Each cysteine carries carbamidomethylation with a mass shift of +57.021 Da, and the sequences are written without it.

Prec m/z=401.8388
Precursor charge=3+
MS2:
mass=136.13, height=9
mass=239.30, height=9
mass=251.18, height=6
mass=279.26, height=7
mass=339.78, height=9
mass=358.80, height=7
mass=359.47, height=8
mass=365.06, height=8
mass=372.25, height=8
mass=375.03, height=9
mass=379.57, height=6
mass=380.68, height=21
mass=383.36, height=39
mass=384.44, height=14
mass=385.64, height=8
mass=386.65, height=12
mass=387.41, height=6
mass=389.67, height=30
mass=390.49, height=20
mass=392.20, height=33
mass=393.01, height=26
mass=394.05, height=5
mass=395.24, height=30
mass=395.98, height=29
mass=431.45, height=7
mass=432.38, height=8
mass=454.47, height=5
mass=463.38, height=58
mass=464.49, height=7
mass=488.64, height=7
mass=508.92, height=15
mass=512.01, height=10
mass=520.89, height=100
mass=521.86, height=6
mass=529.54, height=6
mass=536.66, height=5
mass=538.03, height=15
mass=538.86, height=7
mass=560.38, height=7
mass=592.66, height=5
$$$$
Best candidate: YDDM(ox)ADAMKK
ID confidence: medium
Also possible: YDDMADAM(ox)KK, very low
The peaks do not settle the modification site.
Source protein: 14-3-3 protein zeta (CGI_10014966, K1P9N7); Location: 21-30; Organism: Magallana gigas; Neutral mass: 1202.495 Da
Peaks accounted for, taking the likeliest candidate:
136.13  Imm-Y
239.30  y(4)++
251.18  a(2)
279.26  b(2)
395.98  precursor-H2O+++
463.38  y(8)++
520.89  y(9)++

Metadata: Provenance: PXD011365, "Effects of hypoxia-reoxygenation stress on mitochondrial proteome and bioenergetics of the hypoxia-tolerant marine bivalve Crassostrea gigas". The sample was obtained from Magallana gigas. Sample conditions: material: gill mitochondria; extract: phosphoprotein-enriched mitochondrial proteins. The digest was prepared with trypsin. Fragment masses are of low resolution, good to about 0.5 m/z.